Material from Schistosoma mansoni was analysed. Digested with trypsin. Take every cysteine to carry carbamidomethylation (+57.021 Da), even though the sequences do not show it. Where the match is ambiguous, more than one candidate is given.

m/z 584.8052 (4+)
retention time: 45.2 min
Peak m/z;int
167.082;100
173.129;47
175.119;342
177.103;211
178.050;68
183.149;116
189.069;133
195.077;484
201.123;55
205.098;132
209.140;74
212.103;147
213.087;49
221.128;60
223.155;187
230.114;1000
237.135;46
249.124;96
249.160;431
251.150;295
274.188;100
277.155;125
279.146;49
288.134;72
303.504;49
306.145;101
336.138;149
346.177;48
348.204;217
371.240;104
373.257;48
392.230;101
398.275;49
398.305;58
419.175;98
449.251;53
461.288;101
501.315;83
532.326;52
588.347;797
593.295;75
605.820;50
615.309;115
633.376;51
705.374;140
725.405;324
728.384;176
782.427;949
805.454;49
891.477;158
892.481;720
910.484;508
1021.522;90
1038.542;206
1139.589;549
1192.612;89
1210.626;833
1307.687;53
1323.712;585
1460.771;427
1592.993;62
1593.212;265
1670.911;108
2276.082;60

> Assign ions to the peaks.
175.12 → y1
177.10 → GF-CO internal
189.07 → MG internal
205.10 → GF internal
212.10 → b2-H2O
213.09 → b2-NH3
221.13 → FT-CO internal
223.16 → LH-CO internal
230.11 → b2
249.12 → FT internal
251.15 → LH internal
274.19 → y2
288.13 → GFT-H2O internal
306.15 → GFT internal
336.14 → MGF internal
346.18 → FTP internal
348.20 → PLH internal
373.26 → y3
449.25 → TPLH internal
461.29 → PLHL internal
501.32 → y4
532.33 → PLHLA internal
588.35 → y5
605.82 → y11(2+)
633.38 → PLHLAT internal
725.41 → y6
782.43 → y7
892.48 → y8-H2O
910.48 → y8
1021.52 → y9-NH3
1038.54 → y9
1139.59 → y10
1192.61 → y11-H2O
1210.63 → y11
1323.71 → y12
1460.77 → y13
1670.91 → y15

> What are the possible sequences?
TQMGFTPLHLATQQGHSQVVR (0.99)

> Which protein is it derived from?
ANK_REP_REGION domain-containing protein (A0A5K4F8D2), residues 744 to 764; number of other genes with the same peptide: 1.

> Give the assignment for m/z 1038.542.
The signal at m/z 1038.542 is annotated y9: the last 9 residues (QQGHSQVVR), charge 1+.

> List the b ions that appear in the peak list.
b2.